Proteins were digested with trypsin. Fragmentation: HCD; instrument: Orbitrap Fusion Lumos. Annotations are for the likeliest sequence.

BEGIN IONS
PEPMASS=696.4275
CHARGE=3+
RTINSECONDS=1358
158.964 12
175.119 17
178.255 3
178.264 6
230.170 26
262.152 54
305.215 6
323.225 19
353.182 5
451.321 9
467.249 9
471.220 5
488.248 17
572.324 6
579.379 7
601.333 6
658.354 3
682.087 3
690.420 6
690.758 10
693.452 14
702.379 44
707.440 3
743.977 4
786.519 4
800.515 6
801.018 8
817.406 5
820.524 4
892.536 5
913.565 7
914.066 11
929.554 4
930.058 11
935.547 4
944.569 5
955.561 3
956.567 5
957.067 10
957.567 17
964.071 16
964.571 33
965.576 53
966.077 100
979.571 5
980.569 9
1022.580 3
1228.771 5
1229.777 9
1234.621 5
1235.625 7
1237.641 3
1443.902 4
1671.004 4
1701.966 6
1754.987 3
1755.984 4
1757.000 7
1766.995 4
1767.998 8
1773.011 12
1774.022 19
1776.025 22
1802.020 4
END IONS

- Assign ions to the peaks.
  262.152,y2+
702.379,y6+
488.248,y4+
175.119,y1+
693.452,b4++
914.066,b8++ isotope
690.758,parent-NH3+++
801.018,b6++ isotope
913.565,b8++
305.215,intact tag
690.420,parent-H2O+++
601.333,y5+
800.515,b6++
471.220,y4-NH3+
817.406,y7+
743.977,b5++

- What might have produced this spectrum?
    [TMTpro]-TK[TMTpro]K[TMTpro]DTLPESR (99%)

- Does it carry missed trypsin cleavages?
  2 missed: after K2 and K3.

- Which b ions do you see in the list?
  b4, b5, b6 and b8.

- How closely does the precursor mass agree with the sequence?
  Theoretical m/z = 696.4262, thus error = +1.9 ppm.